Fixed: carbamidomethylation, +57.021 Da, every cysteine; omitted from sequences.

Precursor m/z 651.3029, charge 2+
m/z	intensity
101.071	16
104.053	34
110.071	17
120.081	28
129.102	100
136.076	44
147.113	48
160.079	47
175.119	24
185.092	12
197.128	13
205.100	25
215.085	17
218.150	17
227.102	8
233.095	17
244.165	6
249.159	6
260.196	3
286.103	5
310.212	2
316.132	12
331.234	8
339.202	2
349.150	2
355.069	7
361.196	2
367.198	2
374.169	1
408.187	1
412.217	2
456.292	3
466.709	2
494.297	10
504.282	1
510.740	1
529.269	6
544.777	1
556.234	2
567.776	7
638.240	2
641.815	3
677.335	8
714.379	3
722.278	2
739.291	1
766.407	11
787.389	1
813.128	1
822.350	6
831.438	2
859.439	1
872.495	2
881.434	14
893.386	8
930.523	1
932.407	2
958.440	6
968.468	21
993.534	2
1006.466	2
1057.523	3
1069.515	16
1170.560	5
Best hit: MTTSDGSQYLAK (0.90)
Mods: none | Formula: C54H88N14O21S | Calculated mass: 1300.5969 Da | Precursor mass error: -4.4 ppm | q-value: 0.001 | Protein match: Carbonic anhydrase 6 (CA6, P18915) | Taxon: Bos taurus | Precursor neutral mass: 1300.591 Da | Stretches of unproven order: G6-Q8
Peak labels: 101.071 imm. Q | 104.053 imm. M | 129.102 y1-H2O+ | 136.076 imm. Y | 147.113 y1+ | 205.100 a2+ | 215.085 b2-H2O+ | 218.150 y2+ | 233.095 b2+ | 316.132 b3-H2O+ | 331.234 y3+ | 494.297 y4+ | 766.407 y7+ | 881.434 y8+ | 968.468 y9+ | 1069.515 y10+ | 1170.560 y11+

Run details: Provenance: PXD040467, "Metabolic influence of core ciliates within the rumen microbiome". The sample was sourced from Bos taurus. Genome-centric metaproteomics of rumen fluid from lactating dairy cows and goats fed a control hay/concentrate diet or a diet supplemented with corn oil and wheat starch, which lowers methane emission. The study asks what metabolic niches rumen ciliate protozoa occupy relative to bacteria and how diet shifts them; an independent bull feeding dataset was used for validation. The sample: material: rumen fluid; extract: SDS lysate, in-gel tryptic digest. Digest: trypsin. Acquisition instrument: Q Exactive HF.